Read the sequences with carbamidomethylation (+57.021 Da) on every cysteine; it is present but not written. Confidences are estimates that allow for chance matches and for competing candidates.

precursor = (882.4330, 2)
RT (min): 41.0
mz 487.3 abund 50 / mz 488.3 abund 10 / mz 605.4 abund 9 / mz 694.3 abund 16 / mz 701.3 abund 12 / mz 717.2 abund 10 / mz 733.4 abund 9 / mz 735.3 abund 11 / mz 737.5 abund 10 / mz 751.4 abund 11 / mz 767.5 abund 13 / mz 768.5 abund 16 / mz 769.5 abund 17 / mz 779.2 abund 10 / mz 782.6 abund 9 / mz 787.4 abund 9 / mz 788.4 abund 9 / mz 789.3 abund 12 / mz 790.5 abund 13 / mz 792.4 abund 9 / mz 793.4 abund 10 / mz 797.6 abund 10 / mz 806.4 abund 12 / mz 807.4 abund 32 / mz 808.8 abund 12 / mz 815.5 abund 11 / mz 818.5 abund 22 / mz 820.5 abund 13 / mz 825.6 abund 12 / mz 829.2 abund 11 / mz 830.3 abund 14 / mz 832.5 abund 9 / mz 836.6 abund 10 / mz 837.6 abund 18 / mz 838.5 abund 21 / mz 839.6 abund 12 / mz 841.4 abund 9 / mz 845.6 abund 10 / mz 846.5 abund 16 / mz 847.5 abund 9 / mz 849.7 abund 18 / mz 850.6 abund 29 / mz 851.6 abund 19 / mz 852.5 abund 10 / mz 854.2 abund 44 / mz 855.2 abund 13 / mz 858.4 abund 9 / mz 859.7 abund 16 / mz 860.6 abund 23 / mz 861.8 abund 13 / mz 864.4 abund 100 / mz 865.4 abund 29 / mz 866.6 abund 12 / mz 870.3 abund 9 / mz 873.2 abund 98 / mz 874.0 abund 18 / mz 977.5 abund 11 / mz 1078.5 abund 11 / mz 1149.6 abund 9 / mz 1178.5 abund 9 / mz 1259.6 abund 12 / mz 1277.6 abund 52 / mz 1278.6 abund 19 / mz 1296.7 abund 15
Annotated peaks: y(4) = 487.3, y(6) +DV = 701.3, y(7) +E = 830.3, y(8) +F = 977.5, y(9) +T = 1078.5, y(13)++ = 797.6, b(7) = 787.4, b(10) +FED = 1178.5, b(11) +V = 1277.6, b(7)-H2O = 769.5, b(11)-H2O = 1259.6, parent-H2O++ = 873.2, y(4) isotope = 488.3, b(11) isotope = 1278.6
Call: AVLECLTFEDVPENK, firm, 99%
PTMs: only the fixed ones
Calculated mass: 1762.8448 Da
Precursor mass error: +3.8 ppm
Explained intensity: 29%
Cleavages seen: 7 of 14
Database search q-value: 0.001

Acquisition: Conditions of this sample: run type: standard; material: synthetic tryptic peptide pool. The spectra come from Orbitrap Fusion ETD, and fragmentation was by CID. Fragment tolerance: 0.5 m/z. No biological sample was used; the peptides were synthesised.